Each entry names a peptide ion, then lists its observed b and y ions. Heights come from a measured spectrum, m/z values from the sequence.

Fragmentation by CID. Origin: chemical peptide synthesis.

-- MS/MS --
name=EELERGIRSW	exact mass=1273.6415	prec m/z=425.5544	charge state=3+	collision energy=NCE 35
m/z (Th), Height, ion
205.097, 1.4, y1
224.619, 0.1, y3++
259.092, 1.0, b2
281.161, 1.1, y4++
292.129, 2.8, y2
309.672, 6.5, y5++
329.164, 0.3, b5++
357.674, 0.3, b6++
372.177, 0.2, b3
387.722, 100.0, y6++
448.230, 20.5, y3
452.243, 71.3, y7++
501.219, 0.3, b4
508.785, 66.4, y8++
535.783, 2.2, b9++
561.314, 5.4, y4
573.307, 0.8, y9++
618.336, 11.1, y5
714.342, 0.1, b6
1016.564, 0.1, y8

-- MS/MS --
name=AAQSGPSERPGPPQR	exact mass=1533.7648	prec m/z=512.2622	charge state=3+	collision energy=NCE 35
m/z (Th), Height, ion
143.081, 0.1, b2
152.092, 0.1, y2++
175.119, 0.1, y1
249.145, 0.3, y4++
271.140, 5.2, b3
303.178, 0.1, y2
326.182, 1.3, y6++
358.172, 8.0, b4
400.230, 0.4, y3
404.233, 4.0, y7++
415.194, 8.7, b5
442.715, 2.3, b9++
468.754, 2.7, y8++
491.241, 0.4, b10++
497.283, 0.9, y4
519.752, 0.2, b11++
554.305, 0.3, y5
560.797, 38.5, y10++
568.278, 0.2, b12++
589.307, 38.5, y11++
599.278, 0.2, b7
632.823, 100.0, y12++
651.357, 2.3, y6
696.853, 33.2, y13++
728.321, 0.3, b8
732.371, 1.2, y14++
807.458, 0.1, y7
884.422, 0.3, b9

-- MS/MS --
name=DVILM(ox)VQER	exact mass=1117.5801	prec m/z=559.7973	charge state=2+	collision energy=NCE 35
m/z (Th), Height, ion
175.119, 2.7, y1
215.103, 18.7, b2
304.162, 13.4, y2
328.187, 29.7, b3
339.666, 0.8, y5++
396.208, 8.3, y6++
432.220, 21.7, y3
441.271, 13.9, b4
452.750, 100.0, y7++
502.284, 1.4, y8++
531.289, 24.4, y4
588.306, 13.0, b5
678.324, 43.6, y5
687.375, 15.8, b6
791.408, 66.9, y6
815.433, 8.3, b7
904.492, 22.8, y7
944.476, 5.8, b8

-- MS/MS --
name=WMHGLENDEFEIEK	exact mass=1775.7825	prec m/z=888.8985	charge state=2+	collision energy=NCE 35
m/z (Th), Height, ion
276.155, 1.4, y2
318.127, 0.1, b2
389.239, 2.4, y3
455.186, 5.8, b3
455.214, 5.8, y7++
512.207, 1.0, b4
512.235, 1.0, y8++
518.282, 1.3, y4
556.727, 0.1, b9++
625.292, 4.3, b5
630.261, 0.4, b10++
661.809, 0.2, y11++
665.350, 2.8, y5
694.782, 1.3, b11++
730.339, 100.0, y12++
751.324, 0.8, b12++
754.334, 3.8, b6
794.393, 5.6, y6
795.859, 5.4, y13++
815.846, 1.3, b13++
868.377, 0.9, b7
909.420, 1.8, y7
983.404, 4.1, b8
1023.463, 6.1, y8
1112.447, 2.6, b9
1152.505, 10.4, y9
1259.515, 2.2, b10
1265.590, 6.5, y10
1322.611, 23.5, y11
1388.558, 4.1, b11
1459.670, 3.5, y12
1501.642, 4.4, b12
1590.710, 0.1, y13
1630.684, 2.1, b13